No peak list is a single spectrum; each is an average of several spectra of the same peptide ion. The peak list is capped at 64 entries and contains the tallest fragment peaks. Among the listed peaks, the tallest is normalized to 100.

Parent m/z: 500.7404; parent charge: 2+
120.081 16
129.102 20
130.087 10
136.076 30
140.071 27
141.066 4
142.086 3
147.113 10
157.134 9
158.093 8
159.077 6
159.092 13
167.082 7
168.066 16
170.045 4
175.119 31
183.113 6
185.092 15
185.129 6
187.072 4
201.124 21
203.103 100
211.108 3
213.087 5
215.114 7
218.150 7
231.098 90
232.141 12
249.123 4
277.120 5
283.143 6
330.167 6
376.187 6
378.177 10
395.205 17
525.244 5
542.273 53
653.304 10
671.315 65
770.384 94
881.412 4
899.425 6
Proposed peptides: {"TEVEFYGR": "99%"}
Explained intensity: 75% | Residues the ladder does not order: none
Annotated peaks: 203.103 is a2, 770.384 is y6, 231.098 is b2, 671.315 is y5, 542.273 is y4, 175.119 is y1, 136.076 is imm. Y, 395.205 is y3, 120.081 is imm. F, 232.141 is y2, 653.304 is y5-H2O, 378.177 is y3-NH3, 158.093 is y1-NH3, 215.114 is y2-NH3, 376.187 is internal-VEF, 899.425 is y7, 330.167 is b3, 213.087 is b2-H2O, 277.120 is internal-EF, 525.244 is y4-NH3, 249.123 is internal-EF-CO, 881.412 is y7-H2O

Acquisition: This one is from Escherichia coli. Which fragmentation method? HCD.